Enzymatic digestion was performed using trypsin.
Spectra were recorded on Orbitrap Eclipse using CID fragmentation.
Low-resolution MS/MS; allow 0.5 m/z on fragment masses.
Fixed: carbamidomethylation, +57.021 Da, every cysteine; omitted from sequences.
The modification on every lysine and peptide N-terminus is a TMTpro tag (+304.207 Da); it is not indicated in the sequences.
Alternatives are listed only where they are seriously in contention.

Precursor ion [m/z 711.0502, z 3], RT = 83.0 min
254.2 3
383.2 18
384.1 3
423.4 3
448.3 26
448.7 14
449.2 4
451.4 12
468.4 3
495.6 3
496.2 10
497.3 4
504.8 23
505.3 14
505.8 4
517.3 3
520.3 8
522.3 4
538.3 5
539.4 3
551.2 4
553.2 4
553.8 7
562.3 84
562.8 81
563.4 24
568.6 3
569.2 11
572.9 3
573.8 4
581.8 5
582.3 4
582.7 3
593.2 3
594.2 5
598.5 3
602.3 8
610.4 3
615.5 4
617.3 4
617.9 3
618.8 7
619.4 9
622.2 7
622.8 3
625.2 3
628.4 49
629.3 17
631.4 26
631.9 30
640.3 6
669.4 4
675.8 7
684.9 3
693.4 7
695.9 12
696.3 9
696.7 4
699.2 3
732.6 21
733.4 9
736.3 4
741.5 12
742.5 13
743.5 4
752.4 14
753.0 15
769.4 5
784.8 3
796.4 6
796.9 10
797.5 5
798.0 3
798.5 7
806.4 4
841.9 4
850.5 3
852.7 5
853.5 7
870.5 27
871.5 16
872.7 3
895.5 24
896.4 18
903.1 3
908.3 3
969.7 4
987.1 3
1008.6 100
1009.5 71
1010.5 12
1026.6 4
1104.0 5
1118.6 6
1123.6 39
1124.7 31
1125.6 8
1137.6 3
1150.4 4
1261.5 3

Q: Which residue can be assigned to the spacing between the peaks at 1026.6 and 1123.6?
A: Here the gap is 97.0, a match for proline (P) with its residue mass of 97.1.

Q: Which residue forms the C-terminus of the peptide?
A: The residue is arginine (R).

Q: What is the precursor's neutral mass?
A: The expression (m/z − 1.00728) × 3 evaluates to 2130.129 Da.

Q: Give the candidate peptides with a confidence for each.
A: TNPDYLPGVELPENLR
Estimated probability: 0.99

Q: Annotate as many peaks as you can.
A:
448.3	b5++
504.8	y9-H2O++ or b6++
520.3	b2
562.3	y10++
617.3	b3
628.4	y5
629.3	y5 isotope
631.4	b9++
695.9	b10++
741.5	y6
752.4	b11++
806.4	y14++
853.5	y7-NH3
870.5	y7
871.5	y7 isotope
895.5	b5
1008.6	b6
1009.5	b6 isotope
1026.6	y9
1123.6	y10
1124.7	y10 isotope

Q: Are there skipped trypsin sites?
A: None present.